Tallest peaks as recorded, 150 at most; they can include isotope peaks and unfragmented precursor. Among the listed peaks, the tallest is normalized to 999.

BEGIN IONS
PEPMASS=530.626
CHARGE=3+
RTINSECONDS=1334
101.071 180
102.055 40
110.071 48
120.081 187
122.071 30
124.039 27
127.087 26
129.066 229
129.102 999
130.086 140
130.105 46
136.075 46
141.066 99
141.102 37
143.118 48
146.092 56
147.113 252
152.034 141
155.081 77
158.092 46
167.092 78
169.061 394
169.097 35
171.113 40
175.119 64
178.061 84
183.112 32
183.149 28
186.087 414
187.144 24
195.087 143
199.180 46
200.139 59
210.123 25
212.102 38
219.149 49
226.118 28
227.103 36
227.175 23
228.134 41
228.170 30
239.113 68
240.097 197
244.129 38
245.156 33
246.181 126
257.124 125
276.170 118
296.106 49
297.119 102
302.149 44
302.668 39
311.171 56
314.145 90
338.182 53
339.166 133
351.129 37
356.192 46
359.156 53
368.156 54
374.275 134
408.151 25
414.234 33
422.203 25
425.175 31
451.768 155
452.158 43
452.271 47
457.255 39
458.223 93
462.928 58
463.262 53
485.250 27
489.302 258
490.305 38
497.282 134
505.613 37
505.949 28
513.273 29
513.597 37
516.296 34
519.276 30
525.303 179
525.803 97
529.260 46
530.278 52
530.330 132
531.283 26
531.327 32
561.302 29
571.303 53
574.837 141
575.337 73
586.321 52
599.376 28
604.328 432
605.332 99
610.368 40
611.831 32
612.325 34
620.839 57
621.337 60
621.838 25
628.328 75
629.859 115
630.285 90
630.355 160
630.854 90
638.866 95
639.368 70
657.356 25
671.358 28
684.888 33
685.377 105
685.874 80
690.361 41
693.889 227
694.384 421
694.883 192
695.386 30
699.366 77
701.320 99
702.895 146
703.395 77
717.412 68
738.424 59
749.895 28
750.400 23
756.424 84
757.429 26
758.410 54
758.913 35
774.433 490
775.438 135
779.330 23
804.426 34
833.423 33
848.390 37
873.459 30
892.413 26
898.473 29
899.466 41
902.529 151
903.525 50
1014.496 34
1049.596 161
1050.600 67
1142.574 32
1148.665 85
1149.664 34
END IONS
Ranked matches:
- GQQQVFKGLN(+0.98)DKVK (very high)
Modifications: deamidation on N10 | Elemental formula: C70H116N20O22 | Monoisotopic mass: 1588.8573 Da | Cleavages seen: 12 of 13 | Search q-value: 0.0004 | Order not shown by the fragments: G1-Q2
Fragment annotation:
- 101.07: Q immonium
- 120.08: F immonium
- 129.10: y(1)-H2O
- 130.09: y(1)-NH3
- 130.11: y(1)-H2O iso1
- 143.12: internal-GL-CO
- 147.11: y(1)
- 158.09: a(2)
- 169.06: b(2)-NH3
- 171.11: internal-GL
- 186.09: b(2)
- 200.14: internal-QV-CO
- 228.13: internal-QV
- 228.17: y(2)-H2O
- 244.13: internal-DK
- 245.16: y(4)²⁺
- 246.18: y(2)
- 257.12: internal-QQ
- 276.17: internal-FK
- 297.12: b(3)-NH3
- 302.67: y(5)²⁺
- 314.15: b(3)
- 356.19: internal-QQV
- 359.16: internal-N(+0.98)DK
- 374.28: y(3)
- 414.23: internal-KGLN(+0.98)
- 425.18: b(4)-NH3
- 451.77: y(8)²⁺
- 452.27: y(8)²⁺ iso1
- 458.22: internal-N(+0.98)DKV
- 489.30: y(4)
- 490.31: y(4) iso1
- 516.30: y(9)-H2O²⁺
- 525.30: y(9)²⁺
- 525.80: y(9)²⁺ iso1
- 574.84: y(10)²⁺
- 575.34: y(10)²⁺ iso1
- 586.32: y(5)-H2O
- 604.33: y(5)
- 605.33: y(5) iso1
- 629.86: y(11)-H2O²⁺
- 630.36: y(11)-NH3²⁺
- 630.85: y(11)-NH3²⁺ iso1
- 638.87: y(11)²⁺
- 639.37: y(11)²⁺ iso1
- 693.89: y(12)-H2O²⁺
- 694.38: y(12)-NH3²⁺
- 694.88: y(12)-NH3²⁺ iso1
- 695.39: y(12)-NH3²⁺ iso2
- 702.90: y(12)²⁺
- 703.40: y(12)²⁺ iso1
- 717.41: y(6)
- 756.42: y(7)-H2O
- 757.43: y(7)-H2O iso1
- 758.41: y(13)-NH3²⁺
- 758.91: y(13)-NH3²⁺ iso1
- 774.43: y(7)
- 775.44: y(7) iso1
- 873.46: b(8)
- 902.53: y(8)
- 903.53: y(8) iso1
- 1049.60: y(9)
- 1050.60: y(9) iso1
- 1148.67: y(10)
- 1149.66: y(10) iso1

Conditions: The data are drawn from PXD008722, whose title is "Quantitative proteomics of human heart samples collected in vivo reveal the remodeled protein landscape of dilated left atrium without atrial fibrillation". The specimen is from Homo sapiens. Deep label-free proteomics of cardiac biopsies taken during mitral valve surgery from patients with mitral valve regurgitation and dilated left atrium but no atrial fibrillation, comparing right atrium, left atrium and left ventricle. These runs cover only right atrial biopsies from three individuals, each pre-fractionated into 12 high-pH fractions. Recorded for this sample: material: right atrium biopsy; clinical group: mitral valve regurgitation; fraction: 9. The digestion used trypsin. The mass spectrometer used was Q Exactive, with HCD as the fragmentation method.